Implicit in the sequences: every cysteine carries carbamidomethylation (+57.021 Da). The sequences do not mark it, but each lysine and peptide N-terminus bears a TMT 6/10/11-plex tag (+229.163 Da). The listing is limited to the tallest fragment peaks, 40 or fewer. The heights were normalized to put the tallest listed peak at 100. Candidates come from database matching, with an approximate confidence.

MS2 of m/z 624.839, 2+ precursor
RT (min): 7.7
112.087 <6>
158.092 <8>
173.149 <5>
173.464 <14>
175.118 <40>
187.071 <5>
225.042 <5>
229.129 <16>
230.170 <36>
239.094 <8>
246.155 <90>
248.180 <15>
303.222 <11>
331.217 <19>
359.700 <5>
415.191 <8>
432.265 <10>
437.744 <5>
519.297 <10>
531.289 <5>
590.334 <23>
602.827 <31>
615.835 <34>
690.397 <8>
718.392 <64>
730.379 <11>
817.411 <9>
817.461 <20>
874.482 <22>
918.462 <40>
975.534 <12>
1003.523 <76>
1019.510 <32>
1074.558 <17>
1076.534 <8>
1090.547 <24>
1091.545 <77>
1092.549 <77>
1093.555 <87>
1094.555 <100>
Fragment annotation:
- 112.09: immonium R-NH3
- 158.09: y_1-NH3
- 175.12: y_1
- 187.07: int(GE)
- 229.13: y_2-NH3
- 230.17: whole tag
- 246.16: y_2
- 303.22: a_1
- 331.22: b_1
- 415.19: y_4-NH3
- 432.27: b_2
- 519.30: b_3
- 531.29: y_5
- 590.33: b_4
- 615.84: precursor-H2O++
- 690.40: a_5
- 718.39: b_5
- 730.38: y_7
- 817.41: y_8
- 817.46: b_6
- 874.48: b_7
- 918.46: y_9
- 975.53: a_8
- 1003.52: b_8
- 1074.56: b_9
Proposed sequence: TTSAQVGEAR - 99%
Elemental formula: C48[13C]4H90N15[15N]O19 | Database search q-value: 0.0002 | Source protein: Transcription factor SWI6 (CTHT_0064820, G0SG28) | Protein positions: 635-644 | Taxon: Chaetomium thermophilum | Precursor neutral mass: 1247.663 Da

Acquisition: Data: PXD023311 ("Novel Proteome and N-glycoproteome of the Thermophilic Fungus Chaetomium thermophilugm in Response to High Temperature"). This sample is of Thermochaetoides thermophila origin. Sample details: strain: CGMCC 3.17990; material: mycelium; medium: CCM medium; time: 3 days growth; temperature: 30, 50 and 55 °C mixed in one TMT set; fraction: 10. Enzyme: trypsin. MS/MS on Q Exactive Plus, fragmentation by HCD.